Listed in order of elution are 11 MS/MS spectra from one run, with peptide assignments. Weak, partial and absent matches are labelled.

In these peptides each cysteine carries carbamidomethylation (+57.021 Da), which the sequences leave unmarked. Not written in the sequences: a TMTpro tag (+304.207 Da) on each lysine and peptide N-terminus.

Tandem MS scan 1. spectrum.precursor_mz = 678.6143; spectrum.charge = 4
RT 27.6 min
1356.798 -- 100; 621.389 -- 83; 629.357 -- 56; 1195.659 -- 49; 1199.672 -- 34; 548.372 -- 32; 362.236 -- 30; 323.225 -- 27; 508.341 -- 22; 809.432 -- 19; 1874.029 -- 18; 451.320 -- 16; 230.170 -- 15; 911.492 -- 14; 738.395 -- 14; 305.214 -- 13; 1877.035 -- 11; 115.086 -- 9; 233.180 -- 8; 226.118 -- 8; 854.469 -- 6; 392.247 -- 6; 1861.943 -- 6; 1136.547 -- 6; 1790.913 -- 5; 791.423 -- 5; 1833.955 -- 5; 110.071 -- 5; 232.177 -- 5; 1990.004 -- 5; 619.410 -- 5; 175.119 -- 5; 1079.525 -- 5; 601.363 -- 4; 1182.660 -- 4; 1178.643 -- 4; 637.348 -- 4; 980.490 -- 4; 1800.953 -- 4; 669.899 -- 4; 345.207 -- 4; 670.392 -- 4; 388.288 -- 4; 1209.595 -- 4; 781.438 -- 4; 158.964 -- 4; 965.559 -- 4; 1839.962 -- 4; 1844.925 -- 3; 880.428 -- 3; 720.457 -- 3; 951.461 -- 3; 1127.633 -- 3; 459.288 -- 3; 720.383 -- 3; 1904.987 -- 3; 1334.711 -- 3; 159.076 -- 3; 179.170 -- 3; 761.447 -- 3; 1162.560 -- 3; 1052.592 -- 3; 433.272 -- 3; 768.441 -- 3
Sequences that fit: {"GPP[+15.9949]GPQGPP[+15.9949]GRP[+15.9949]GQTGAAGTP[+15.9949]GK": "medium, 70%", "none of these": "very low, 30%"}
Labelled peaks:
mz,ion
451.320,y(1)
508.341,y(2)
621.389,y(3)
1800.953,y(16)
362.236,b(1)
459.288,b(2)
629.357,b(4)
854.469,b(6)
911.492,b(7)
1334.711,b(11)
1790.913,b(16)
1861.943,b(17)
1990.004,b(19)
761.447,y(5)-H2O
1839.962,y(17)-H2O
1844.925,b(17)-NH3
601.363,a(4)
1833.955,a(17)
305.214,intact tag

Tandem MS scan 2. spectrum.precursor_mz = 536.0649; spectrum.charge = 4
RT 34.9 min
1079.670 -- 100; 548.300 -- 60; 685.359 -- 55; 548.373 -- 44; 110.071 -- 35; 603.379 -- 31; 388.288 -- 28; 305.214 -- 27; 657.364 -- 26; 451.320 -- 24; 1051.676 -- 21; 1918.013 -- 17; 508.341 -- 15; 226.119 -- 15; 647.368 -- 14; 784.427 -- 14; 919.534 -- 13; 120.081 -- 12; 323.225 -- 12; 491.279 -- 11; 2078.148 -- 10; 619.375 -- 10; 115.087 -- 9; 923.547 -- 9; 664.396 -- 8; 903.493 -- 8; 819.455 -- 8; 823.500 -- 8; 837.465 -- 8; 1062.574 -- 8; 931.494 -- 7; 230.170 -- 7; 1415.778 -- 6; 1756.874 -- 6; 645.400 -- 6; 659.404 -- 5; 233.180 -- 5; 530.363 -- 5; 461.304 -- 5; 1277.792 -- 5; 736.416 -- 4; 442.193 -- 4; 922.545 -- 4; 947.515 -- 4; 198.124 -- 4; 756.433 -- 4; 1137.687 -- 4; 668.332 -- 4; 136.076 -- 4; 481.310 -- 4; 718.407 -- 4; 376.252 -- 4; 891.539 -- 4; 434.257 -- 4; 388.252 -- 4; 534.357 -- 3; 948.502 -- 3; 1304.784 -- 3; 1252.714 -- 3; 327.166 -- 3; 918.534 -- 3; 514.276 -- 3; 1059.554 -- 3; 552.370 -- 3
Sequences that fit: {"ADGVKPQTN[-17.0265]STK": "medium, 75%", "none of these": "very low, 25%"}
Labelled peaks:
mz,ion
451.320,y(1)
552.370,y(2)
736.416,y(4)
837.465,y(5)
1062.574,y(7)
376.252,b(1)
491.279,b(2)
548.300,b(3)
647.368,b(4)
1079.670,b(5)
1304.784,b(7)
534.357,y(2)-H2O
718.407,y(4)-H2O
819.455,y(5)-H2O
947.515,y(6)-H2O
948.502,y(6)-NH3
619.375,a(4)
1051.676,a(5)
327.166,int(PQT)
305.214,intact tag

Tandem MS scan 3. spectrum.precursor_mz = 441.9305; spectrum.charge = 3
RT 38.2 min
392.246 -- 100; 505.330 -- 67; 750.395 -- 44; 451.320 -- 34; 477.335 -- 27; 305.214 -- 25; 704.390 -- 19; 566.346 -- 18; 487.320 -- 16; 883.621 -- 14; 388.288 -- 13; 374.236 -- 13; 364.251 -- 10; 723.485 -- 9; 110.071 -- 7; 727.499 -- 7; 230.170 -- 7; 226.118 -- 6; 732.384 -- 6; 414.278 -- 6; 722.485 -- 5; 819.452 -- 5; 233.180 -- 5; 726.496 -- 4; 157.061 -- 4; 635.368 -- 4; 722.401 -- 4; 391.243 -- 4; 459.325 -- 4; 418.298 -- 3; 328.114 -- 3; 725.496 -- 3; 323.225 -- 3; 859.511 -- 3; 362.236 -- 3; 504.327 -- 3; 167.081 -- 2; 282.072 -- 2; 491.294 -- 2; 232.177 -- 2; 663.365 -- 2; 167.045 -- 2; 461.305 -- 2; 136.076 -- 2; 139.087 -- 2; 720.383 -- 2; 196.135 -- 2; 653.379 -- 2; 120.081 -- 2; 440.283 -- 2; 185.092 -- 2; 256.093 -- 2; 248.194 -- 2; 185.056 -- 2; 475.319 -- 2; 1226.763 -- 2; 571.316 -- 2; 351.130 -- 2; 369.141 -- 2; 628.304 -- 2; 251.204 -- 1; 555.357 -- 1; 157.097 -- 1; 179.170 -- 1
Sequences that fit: {"SLPS[-18.0106]SDK": "medium, 80%", "SLPSS[-18.0106]DK": "very low, 10%"}
Positional isomers that this scan does not fully resolve.
Labelled peaks (first sequence):
mz,ion
451.320,y(1)
566.346,y(2)
653.379,y(3)
722.401,y(4)
819.452,y(5)
392.246,b(1)
505.330,b(2)
635.368,y(3)-H2O
704.390,y(4)-H2O
487.320,b(2)-H2O
364.251,a(1)
477.335,a(2)
139.087,int(PS[-18.0106]-CO)
157.061,int(S[-18.0106]S)
167.081,int(PS[-18.0106])
369.141,int(PS[-18.0106]SD)
305.214,intact tag

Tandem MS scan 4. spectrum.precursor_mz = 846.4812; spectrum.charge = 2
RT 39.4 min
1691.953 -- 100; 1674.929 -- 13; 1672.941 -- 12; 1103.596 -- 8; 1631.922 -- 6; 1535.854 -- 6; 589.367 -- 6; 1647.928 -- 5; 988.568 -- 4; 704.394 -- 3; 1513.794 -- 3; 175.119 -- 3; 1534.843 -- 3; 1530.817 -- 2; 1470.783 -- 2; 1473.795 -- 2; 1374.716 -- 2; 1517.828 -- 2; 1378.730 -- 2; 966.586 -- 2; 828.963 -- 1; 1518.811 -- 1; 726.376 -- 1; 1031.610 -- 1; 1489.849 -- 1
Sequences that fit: {"NKDDLTLSR, carrying a sodium ion in place of a proton (+21.982 Da) at an undetermined site": "low, 40%", "none of these": "low, 60%"}
Labelled peaks:
mz,ion
175.119,y(1)
589.367,y(5)
704.394,y(6)
988.568,b(3)
1103.596,b(4)
1691.953,precursor

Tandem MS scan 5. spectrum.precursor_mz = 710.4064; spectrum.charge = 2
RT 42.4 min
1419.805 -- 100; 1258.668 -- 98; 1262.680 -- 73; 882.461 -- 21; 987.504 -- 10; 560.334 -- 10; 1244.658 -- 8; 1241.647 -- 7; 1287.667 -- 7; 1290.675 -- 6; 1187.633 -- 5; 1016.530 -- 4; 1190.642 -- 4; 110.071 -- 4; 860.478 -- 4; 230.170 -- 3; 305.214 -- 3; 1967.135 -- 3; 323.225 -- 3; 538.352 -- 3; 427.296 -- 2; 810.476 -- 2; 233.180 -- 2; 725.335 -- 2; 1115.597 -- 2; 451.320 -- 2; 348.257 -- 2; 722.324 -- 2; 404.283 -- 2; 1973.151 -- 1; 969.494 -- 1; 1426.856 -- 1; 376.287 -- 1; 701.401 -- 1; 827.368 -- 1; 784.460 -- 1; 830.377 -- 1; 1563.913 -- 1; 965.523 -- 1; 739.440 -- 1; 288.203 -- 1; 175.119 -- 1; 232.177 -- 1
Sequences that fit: {"VGGNLDSK, carrying a sodium ion in place of a proton (+21.982 Da) at an undetermined site": "low, 40%", "none of these": "low, 60%"}
Labelled peaks:
mz,ion
451.320,y(1)
538.352,y(2)
1016.530,y(7)
404.283,b(1)
882.461,b(6)
969.494,b(7)
376.287,a(1)
701.401,precursor-H2O^2
1419.805,precursor
305.214,intact tag

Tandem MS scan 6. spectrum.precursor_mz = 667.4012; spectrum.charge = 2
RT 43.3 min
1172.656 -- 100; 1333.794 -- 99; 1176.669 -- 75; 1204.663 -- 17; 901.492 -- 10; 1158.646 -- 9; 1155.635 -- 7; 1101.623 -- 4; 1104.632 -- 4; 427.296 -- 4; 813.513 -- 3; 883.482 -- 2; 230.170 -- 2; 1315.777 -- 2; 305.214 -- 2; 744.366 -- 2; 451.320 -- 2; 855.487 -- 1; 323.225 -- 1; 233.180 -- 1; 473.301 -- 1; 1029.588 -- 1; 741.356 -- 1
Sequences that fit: unidentified

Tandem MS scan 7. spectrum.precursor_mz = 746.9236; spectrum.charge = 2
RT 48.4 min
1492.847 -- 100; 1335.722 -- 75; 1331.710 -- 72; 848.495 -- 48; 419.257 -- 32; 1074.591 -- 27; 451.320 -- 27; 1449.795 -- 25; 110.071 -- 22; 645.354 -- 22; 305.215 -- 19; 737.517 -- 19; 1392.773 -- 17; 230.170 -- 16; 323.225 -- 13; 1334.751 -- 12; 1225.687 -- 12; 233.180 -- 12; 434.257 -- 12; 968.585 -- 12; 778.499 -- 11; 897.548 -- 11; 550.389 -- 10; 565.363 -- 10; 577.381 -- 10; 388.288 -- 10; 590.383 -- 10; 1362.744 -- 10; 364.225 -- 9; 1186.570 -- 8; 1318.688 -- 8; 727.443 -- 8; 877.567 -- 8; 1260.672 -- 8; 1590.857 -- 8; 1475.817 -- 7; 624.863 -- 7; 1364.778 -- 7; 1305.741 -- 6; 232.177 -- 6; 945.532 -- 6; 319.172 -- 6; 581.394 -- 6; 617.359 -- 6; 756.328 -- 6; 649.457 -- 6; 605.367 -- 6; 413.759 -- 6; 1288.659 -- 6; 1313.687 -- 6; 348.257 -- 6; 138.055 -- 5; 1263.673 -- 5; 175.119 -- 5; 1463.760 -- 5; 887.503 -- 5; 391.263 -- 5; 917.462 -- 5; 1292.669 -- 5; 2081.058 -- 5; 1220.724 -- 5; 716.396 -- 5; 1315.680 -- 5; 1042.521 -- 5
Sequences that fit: {"NPEPWNK": "fairly high, 85%", "none of these": "very low, 15%"}
Modifications: only the fixed ones
Specificity: one end was not made by the enzyme
Labelled peaks:
mz,ion
451.320,y(1)
565.363,y(2)
848.495,y(4)
1074.591,y(6)
419.257,b(1)
645.354,b(3)
1042.521,b(6)
391.263,a(1)
617.359,a(3)
1492.847,precursor
305.215,intact tag

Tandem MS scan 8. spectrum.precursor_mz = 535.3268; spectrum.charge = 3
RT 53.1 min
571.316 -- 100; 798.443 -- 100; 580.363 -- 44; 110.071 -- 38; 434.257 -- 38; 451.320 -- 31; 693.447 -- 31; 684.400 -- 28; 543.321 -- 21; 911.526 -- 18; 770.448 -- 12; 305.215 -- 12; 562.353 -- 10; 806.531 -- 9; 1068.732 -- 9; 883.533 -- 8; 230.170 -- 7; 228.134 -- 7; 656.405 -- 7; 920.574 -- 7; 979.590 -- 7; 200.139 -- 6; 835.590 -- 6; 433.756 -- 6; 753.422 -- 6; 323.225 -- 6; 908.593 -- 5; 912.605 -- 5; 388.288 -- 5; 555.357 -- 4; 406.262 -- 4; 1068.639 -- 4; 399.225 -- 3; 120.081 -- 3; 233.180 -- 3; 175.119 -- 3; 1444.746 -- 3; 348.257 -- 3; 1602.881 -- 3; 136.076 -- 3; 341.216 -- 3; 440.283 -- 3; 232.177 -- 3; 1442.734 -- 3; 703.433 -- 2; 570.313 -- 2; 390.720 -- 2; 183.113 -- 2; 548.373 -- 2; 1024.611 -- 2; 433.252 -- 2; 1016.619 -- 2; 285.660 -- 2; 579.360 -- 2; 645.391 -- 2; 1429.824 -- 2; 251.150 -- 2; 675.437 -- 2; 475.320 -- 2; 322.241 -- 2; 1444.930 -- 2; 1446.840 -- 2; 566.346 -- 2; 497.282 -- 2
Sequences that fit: {"EHLNLLEK": "high, 99%"}
Modifications: only the fixed ones
Specificity: one end was not made by the enzyme
Labelled peaks:
mz,ion
451.320,y(1)
580.363,y(2)
693.447,y(3)
806.531,y(4)
920.574,y(5)
434.257,b(1)
571.316,b(2)
684.400,b(3)
798.443,b(4)
911.526,b(5)
1024.611,b(6)
562.353,y(2)-H2O
675.437,y(3)-H2O
390.720,b(4)-H2O^2
406.262,a(1)
543.321,a(2)
656.405,a(3)
770.448,a(4)
883.533,a(5)
200.139,int(LN-CO)
228.134,int(LN)
251.150,int(HL)
341.216,int(LNL)
110.071,H immonium
305.215,intact tag

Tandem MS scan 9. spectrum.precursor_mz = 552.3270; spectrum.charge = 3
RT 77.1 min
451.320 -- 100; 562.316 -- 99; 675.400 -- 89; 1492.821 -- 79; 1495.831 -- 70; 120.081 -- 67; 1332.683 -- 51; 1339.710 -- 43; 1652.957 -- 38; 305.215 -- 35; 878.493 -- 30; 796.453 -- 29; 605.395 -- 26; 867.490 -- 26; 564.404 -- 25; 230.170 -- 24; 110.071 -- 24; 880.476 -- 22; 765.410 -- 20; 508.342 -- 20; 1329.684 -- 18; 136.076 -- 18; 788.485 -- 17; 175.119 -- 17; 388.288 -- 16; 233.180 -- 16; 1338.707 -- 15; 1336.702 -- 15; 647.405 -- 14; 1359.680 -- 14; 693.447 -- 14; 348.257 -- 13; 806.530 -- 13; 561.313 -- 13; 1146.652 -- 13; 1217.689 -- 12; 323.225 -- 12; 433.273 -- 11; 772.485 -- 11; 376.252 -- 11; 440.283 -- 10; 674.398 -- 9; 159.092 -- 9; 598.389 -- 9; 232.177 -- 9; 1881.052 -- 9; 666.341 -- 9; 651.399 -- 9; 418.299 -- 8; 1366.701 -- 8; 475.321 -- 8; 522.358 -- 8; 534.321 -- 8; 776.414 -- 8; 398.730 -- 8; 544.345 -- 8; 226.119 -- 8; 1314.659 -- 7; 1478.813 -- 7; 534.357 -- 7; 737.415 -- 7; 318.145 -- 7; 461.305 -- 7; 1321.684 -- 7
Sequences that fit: {"GAEILADT[-18.0106]FK": "low, 55%", "GAEILAD[-18.0106]TFK": "very low, 35%"}
Positional isomers that this scan does not fully resolve.
Labelled peaks (first sequence):
mz,ion
451.320,y(1)
598.389,y(2)
796.453,y(4)
398.730,y(4)^2
867.490,y(5)
433.273,b(2)
562.316,b(3)
675.400,b(4)
788.485,b(5)
534.321,a(3)
647.405,a(4)
120.081,F immonium
305.215,intact tag

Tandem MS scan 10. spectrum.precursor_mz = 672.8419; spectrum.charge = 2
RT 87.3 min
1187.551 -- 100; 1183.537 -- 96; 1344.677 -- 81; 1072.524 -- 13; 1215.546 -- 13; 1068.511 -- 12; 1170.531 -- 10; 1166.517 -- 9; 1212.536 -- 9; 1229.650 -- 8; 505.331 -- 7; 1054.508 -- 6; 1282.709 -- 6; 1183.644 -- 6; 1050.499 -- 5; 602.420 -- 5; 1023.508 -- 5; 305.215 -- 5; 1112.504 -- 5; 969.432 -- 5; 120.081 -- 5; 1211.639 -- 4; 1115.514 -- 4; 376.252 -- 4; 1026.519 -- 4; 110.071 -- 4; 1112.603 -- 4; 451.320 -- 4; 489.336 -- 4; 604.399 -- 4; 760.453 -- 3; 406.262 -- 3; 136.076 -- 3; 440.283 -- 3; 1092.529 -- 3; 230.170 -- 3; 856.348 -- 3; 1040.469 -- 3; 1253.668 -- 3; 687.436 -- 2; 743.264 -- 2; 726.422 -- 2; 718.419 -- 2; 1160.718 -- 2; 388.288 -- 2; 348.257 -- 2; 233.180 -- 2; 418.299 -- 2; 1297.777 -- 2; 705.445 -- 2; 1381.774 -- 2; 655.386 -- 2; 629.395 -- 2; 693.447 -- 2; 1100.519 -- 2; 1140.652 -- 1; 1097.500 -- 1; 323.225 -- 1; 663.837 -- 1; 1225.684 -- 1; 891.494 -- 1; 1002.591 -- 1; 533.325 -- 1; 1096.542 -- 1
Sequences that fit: {"ALLALCGGED, carrying a sodium ion in place of a proton (+21.982 Da) at an undetermined site": "low, 40%", "none of these": "low, 60%"}
Labelled peaks:
mz,ion
743.264,y(7)
856.348,y(8)
969.432,y(9)
376.252,b(1)
489.336,b(2)
602.420,b(3)
1211.639,b(9)
348.257,a(1)
1183.644,a(9)
663.837,precursor-H2O^2
1344.677,precursor
305.215,intact tag

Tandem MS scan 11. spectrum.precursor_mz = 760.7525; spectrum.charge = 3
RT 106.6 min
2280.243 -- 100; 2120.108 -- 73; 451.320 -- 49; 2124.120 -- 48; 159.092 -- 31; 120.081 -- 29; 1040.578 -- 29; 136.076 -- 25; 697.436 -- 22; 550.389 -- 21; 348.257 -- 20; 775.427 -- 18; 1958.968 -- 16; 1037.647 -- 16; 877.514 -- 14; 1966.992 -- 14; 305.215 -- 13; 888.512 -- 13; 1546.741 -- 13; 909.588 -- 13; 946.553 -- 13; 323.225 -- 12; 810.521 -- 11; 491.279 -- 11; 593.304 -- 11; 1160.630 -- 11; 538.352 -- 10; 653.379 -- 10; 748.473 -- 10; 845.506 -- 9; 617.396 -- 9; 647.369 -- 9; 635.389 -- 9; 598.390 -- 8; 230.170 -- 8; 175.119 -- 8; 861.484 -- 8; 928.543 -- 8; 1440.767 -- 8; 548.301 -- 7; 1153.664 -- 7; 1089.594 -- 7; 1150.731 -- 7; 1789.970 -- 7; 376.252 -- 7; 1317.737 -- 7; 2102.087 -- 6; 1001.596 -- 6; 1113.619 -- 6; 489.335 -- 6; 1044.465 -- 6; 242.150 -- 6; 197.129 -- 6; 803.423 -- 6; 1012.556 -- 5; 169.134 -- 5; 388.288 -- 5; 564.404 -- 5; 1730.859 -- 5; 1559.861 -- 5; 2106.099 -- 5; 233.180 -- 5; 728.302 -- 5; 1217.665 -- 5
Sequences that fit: {"ADMVIEAVFEDLAVK + a sodium ion in place of a proton (+21.982 Da) (site open)": "fairly high, 90%"}
Labelled peaks:
mz,ion
451.320,y(1)
550.389,y(2)
1317.737,y(9)
1559.861,y(11)
1789.970,y(13)
376.252,b(1)
491.279,b(2)
1546.741,b(11)
1730.859,b(13)
348.257,a(1)
2280.243,precursor
120.081,F immonium
305.215,intact tag

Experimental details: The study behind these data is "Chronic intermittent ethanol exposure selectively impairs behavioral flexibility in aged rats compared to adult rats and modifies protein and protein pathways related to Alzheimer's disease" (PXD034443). The sample was taken from Rattus norvegicus. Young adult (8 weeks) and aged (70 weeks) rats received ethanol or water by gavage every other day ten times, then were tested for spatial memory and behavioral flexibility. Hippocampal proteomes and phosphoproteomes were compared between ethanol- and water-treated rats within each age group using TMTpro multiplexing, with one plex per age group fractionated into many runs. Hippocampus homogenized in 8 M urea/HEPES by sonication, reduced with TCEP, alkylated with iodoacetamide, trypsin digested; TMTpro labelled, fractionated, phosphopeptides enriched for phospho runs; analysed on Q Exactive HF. Recorded for this sample: material: hippocampus; time: aged (70 weeks old at start); tmt mix: ethanol gavage and water gavage rats; fraction: 4. For digestion, trypsin was used. Data were collected on Q Exactive HF.